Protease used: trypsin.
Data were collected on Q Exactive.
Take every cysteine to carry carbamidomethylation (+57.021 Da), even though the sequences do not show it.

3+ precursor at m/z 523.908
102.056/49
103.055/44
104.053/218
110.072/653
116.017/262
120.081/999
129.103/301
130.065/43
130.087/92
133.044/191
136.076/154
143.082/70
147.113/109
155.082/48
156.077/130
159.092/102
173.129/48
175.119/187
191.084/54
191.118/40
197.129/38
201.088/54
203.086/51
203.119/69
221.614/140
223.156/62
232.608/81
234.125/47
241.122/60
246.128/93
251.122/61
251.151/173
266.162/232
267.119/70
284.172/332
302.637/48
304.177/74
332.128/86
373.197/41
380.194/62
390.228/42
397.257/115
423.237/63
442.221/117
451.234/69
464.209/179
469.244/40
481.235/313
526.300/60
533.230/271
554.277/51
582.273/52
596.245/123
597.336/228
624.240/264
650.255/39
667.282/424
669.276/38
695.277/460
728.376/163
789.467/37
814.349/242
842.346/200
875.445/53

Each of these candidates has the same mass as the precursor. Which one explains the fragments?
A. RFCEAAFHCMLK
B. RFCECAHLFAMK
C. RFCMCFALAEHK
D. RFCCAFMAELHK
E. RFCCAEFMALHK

D
Ion types: b and y; matched: 4 for A, 4 for B, 6 for C, 13 for D and 9 for E.

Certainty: high, 99%
Ions assigned: 120.081: imm. F, 110.072: imm. H, 695.277: b5, 667.282: a5, 284.172: y2, 129.103: y1-18, 624.240: b4, 814.349: a6, 266.162: y2-18, 597.336: y5, 104.053: imm. M, 842.346: b6, 133.044: imm. C(cam), 464.209: b3, 251.151: internal LH, 728.376: y6, 596.245: a4, 397.257: y3, 147.113: y1, 130.087: y1-17, 332.128: internal MAE, 232.608: b3^2, 304.177: b2, 451.234: internal AELH, 223.156: internal LH-28, 380.194: internal ELH, 526.300: y4, 201.088: internal AE, 875.445: y7, 203.086: internal MA, 102.056: imm. E